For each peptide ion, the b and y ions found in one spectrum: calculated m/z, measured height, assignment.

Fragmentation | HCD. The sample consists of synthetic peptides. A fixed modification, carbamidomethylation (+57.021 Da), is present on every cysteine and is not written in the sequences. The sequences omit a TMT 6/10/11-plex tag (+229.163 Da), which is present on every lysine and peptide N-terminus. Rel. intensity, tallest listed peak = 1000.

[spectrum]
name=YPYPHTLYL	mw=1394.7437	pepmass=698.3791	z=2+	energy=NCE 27
ProductMz Intensity Annotation
  494.758      1000     b6 2+
  551.300       720     b7 2+
  632.832       640     b8 2+
  444.234       320     b5 2+
  653.350       240        b3
  887.461       110        b5
  295.165       100        y2
  393.234        90        b1
  743.409        60        y6
  988.509        30        b6
 1003.525        30        y8
  509.297        20        y4
  750.402        20        b4
  408.249        10        y3
  490.286        10        b2
  646.356        10        y5
 1101.593        10        b7

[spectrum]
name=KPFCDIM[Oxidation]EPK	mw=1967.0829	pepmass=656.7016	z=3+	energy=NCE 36
ProductMz Intensity Annotation
  553.807      1000     b5 2+
  473.328       730        y2
  587.428       240        b1
  610.349       190     b6 2+
  294.218       140     b1 2+
  376.276       110        y1
  602.371       110        y3
 1106.607        90        b5
  749.406        80        y4
  237.168        50     y2 2+
  496.294        50     b4 2+
  683.867        50     b7 2+
  416.278        40     b3 2+
  748.388        40     b8 2+
  862.491        40        y5
 1219.691        20        b6
 1381.669        20        y9
 1592.822        20        b9
  342.744        10     b2 2+
  977.518        10        y6

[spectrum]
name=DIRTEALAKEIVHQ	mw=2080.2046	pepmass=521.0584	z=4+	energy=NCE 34
ProductMz Intensity Annotation
  600.033      1000    b12 3+
  567.010       820    b11 3+
  529.315       600    b10 3+
  345.197       400        b1
  147.076       270        y1
  284.135       230        y2
  579.679       220    y13 3+
  645.719       200    b13 3+
  850.011       100    b11 2+
  899.546        80    b12 2+
  793.469        70    b10 2+
  486.301        60     b9 3+
  422.740        50     b5 2+
  307.695        40     b3 2+
  383.204        20        y3
  458.258        20     b6 2+
  514.801        20     b7 2+
  527.316        20     y7 2+
  583.858        10     y8 2+
  619.377        10     y9 2+

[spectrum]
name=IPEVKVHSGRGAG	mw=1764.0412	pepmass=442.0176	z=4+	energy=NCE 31
ProductMz Intensity Annotation
  513.342      1000     b5 2+
  504.252       820        y6
  562.876       800     b6 2+
  569.350       470        b3
  641.311       390        y7
  321.159       360     y7 2+
  343.254       310        b1
  399.574       290    y10 3+
  474.939       180    y12 3+
  549.323       170     y9 2+
  442.588       150    y11 3+
  417.220       130        y5
  421.273       100     b7 3+
  598.857        90    y10 2+
  740.380        90        y8
  370.694        80     y8 2+
  711.904        70    y12 2+
  366.551        60     y9 3+

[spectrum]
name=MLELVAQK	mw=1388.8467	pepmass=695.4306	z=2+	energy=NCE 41
ProductMz Intensity Annotation
  603.337      1000        b3
  361.211       720        b1
  716.421       560        b4
  575.371       510        y3
  376.276       390        y1
  474.295       350        b2
  815.490       260        b5
  504.334       250        y2
  674.440       190        y4
  787.524       150        y5
  886.527       110        b6
  916.567        60        y6
 1029.651        60        y7
 1014.586        30        b7

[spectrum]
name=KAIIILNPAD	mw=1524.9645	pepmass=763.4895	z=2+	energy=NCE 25
ProductMz Intensity Annotation
  612.926      1000     b7 2+
  302.135       490        y3
  696.971       270     b9 2+
  555.904       260     b6 2+
 1224.844       160        b7
  499.362       140     b5 2+
  416.178       110        y4
 1110.802        60        b6
  661.452        50     b8 2+
  997.717        40        b5
  884.633        30        b4
  529.262        20        y5
  771.549        20        b3
  642.346        10        y6

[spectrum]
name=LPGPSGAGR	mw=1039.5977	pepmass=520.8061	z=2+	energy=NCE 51
ProductMz Intensity Annotation
  175.119      1000        y1
  343.254       560        b1
  698.358       550        y8
  497.328       530        b3
  601.305       260        y7
  360.199       170        y4
  447.231       120        y5
  232.140       110        y2
  544.284       110        y6
  303.178        70        y3
  440.307        60        b2
  738.435        40        b6
  272.646        30     y6 2+

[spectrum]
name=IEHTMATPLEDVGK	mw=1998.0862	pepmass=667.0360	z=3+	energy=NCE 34
ProductMz Intensity Annotation
  433.297      1000        y2
  355.705       640     b4 2+
  647.393       490        y4
  776.435       490        y5
  532.366       440        y3
  456.744       400     b6 2+
  986.572       400        y7
  421.226       250     b5 2+
  912.481       230        b6
  493.790       220     y7 2+
  376.276       210        y1
  609.356       210        b3
  305.182       180     b3 2+
  472.297       170        b2
  710.403       160        b4
  507.268       150     b7 2+
  889.519       150        y6
 1013.529       150        b7
  841.444       120        b5
  734.371        90    b11 2+
  555.794        70     b8 2+
  343.254        40        b1
  612.336        30     b9 2+
  676.858        30    b10 2+
 1087.620        20        y8

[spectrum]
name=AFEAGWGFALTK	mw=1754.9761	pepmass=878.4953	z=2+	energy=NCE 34
ProductMz Intensity Annotation
  577.318      1000        b3
  865.534       870        y6
  301.207       750        b1
  376.276       720        y1
  477.323       690        y2
  648.355       600        b4
  705.377       600        b5
  590.407       520        y3
  891.456       520        b6
 1108.635       470        y8
  661.445       460        y4
 1179.672       440        y9
  448.276       400        b2
  948.478       390        b7
 1166.583       360        b9
 1279.667       300       b10
 1095.546       290        b8
  808.513       250        y5
 1051.614       240        y7
 1455.783       230       y11
 1380.715       160       b11
 1308.715       150       y10

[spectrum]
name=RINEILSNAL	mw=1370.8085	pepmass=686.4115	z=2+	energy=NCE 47
ProductMz Intensity Annotation
  742.441      1000        b4
  428.266       718     b5 2+
  484.808       385     b6 2+
  132.102       333        y1
  386.271       282        b1
  855.525       282        b5
  203.139       205        y2
  613.398       180        b3
  528.324       154     b7 2+
  499.355       103        b2
  968.609        51        b6
 1055.641        51        b7
 1169.684        51        b8

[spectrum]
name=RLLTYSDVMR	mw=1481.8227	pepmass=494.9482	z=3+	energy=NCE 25
ProductMz Intensity Annotation
  539.808      1000     b7 2+
  405.228       390        y3
  589.343       260     b8 2+
  175.119       210        y1
  654.863       170     b9 2+
  607.287       110        y5
  357.247        60     b4 2+
  770.350        60        y6
  520.255        50        y4
  306.159        30        y2
  385.679        30     y6 2+
  871.398        30        y7
  193.639        20     b1 2+
  250.181        20     b2 2+
  306.723        20     b3 2+
  438.779        20     b5 2+
  304.147        10     y5 2+

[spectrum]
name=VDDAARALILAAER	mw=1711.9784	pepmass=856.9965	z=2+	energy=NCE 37
ProductMz Intensity Annotation
  175.119      1000        y1
  577.854       760    y11 2+
  635.367       610    y12 2+
  559.292       450        b3
  444.266       340        b2
  769.941       160    b13 2+
  329.239       130        b1
  634.382        90    b10 2+
  669.901        90    b11 2+
  705.419        80    b12 2+
 1154.700        80       y11
  446.236        70        y4
  304.162        60        y2
  375.199        60        y3
  630.330        60        b4
  672.404        60        y6
  701.367        60        b5
 1538.874        60       b13
  692.881        50    y13 2+
  785.488        50        y7
 1269.727        50       y12
  506.817        20     y9 2+
  521.298        20     b8 2+
 1338.794        20       b11

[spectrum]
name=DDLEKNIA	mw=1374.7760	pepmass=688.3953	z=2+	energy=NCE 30
ProductMz Intensity Annotation
  643.871      1000     b7 2+
  587.329       850     b6 2+
  460.224       610        b2
  345.197       280        b1
  916.567       280        y6
  530.308       230     b5 2+
  702.351       220        b4
  674.440       210        y4
 1031.593       150        y7
  803.482       100        y5
  516.300        40     y7 2+